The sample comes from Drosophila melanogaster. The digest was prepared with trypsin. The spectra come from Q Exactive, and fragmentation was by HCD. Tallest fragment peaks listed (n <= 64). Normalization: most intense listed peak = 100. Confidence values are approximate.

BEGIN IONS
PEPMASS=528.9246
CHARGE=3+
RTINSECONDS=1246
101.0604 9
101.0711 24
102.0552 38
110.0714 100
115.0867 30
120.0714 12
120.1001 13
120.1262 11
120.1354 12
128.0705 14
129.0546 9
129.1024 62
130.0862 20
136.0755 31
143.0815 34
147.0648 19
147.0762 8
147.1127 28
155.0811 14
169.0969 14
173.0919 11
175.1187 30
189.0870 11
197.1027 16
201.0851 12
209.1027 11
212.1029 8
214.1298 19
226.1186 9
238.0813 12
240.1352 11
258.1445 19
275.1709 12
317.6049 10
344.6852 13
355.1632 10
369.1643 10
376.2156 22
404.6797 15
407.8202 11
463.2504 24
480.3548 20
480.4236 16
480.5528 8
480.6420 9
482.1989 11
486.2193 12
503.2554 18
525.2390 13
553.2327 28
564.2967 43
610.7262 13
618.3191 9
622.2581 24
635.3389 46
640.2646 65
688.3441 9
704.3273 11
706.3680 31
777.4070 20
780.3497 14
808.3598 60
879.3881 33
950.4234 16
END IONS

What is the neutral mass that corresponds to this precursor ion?
The calculation (m/z − 1.00728) × 3 returns 1583.752 Da.

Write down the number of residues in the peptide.
It has 17 residues.

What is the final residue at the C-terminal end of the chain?
Lysine (K).

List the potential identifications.
DSAAHASPAAAATSTQK
Est. probability: 99%

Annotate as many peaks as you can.
m/z 101.07: immonium Q
m/z 110.07: immonium H
m/z 115.09: AA-CO internal
m/z 129.10: y(1)-H2O
m/z 130.09: y(1)-NH3
m/z 143.08: AA internal
m/z 147.11: y(1)
m/z 155.08: AT-H2O internal
m/z 169.10: PA internal
m/z 173.09: AT internal
m/z 189.09: TS internal
m/z 209.10: AH internal
m/z 240.14: PAA internal
m/z 258.14: y(2)-NH3
m/z 275.17: y(2)
m/z 344.69: y(7)-H2O^2+
m/z 369.16: b(8)^2+
m/z 376.22: y(3)
m/z 404.68: b(9)^2+
m/z 463.25: y(4)
m/z 482.20: b(5)
m/z 525.24: a(6)
m/z 553.23: b(6)
m/z 564.30: y(5)
m/z 618.32: y(6)-NH3
m/z 622.26: b(7)-H2O
m/z 635.34: y(6)
m/z 640.26: b(7)
m/z 706.37: y(7)
m/z 777.41: y(8)
m/z 808.36: b(9)
m/z 879.39: b(10)
m/z 950.42: b(11)

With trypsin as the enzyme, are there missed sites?
No site was missed.

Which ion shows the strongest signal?
Assignment for m/z 110.0714: immonium H, i.e. the immonium ion of histidine.

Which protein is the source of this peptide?
Identity crisis (idc, Q9VDQ3), residues 3 to 19.